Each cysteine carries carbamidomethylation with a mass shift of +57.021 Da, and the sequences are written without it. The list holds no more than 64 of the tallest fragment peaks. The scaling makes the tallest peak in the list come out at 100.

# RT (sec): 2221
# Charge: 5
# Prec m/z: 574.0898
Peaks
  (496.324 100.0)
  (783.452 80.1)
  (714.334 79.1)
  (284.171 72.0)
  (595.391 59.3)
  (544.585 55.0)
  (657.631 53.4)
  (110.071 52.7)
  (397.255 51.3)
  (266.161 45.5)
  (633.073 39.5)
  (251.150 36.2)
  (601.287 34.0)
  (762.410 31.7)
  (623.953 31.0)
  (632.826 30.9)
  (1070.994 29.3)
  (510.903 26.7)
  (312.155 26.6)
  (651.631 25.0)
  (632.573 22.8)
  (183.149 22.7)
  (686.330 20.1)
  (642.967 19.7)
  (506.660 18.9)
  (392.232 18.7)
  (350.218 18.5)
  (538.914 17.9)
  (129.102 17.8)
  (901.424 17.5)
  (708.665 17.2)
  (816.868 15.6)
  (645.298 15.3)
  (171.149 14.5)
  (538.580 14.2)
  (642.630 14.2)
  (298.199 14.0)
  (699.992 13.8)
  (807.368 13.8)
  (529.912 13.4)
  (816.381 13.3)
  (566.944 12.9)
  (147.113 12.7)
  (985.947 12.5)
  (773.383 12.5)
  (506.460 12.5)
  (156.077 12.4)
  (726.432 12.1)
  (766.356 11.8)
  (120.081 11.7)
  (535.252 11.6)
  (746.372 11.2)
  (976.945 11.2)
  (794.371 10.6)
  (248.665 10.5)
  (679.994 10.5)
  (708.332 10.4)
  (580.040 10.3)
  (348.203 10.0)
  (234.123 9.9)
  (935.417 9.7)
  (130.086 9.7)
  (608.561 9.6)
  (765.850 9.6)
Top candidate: (pyro)-QDIPIHKETEDDRGHDTIGMVVIHK, probability 90%
PTMs: cyclisation to pyroglutamate on the N-terminus | Formula: C123H196N36O41S | Matched intensity: 57% | From protein: N(4)-(beta-N-acetylglucosaminyl)-L-asparaginase (AGA, P20933) | Residues: 190-214 | Order not fixed by the main ion series: Q1-D11, D12-D16
Peaks accounted for: [(110.07, "Imm-H"), (129.10, "y1-H2O"), (130.09, "y1-NH3"), (147.11, "y1"), (248.67, "y4^2"), (251.15, "IH internal"), (266.16, "y2-H2O"), (284.17, "y2"), (298.20, "y5^2"), (312.16, "a3"), (348.20, "PIH internal"), (350.22, "VIH internal"), (392.23, "y7^2"), (397.26, "y3"), (496.32, "y4"), (595.39, "y5"), (623.95, "b16^3"), (645.30, "b11^2"), (657.63, "b17^3"), (714.33, "b19^3"), (726.43, "y6"), (783.45, "y7"), (935.42, "b16^2"), (976.95, "b17-H2O^2"), (985.95, "b17^2"), (1070.99, "b19^2")]

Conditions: The specimen is from Homo sapiens. The proteins had been digested by trypsin. Fragmentation mode: HCD.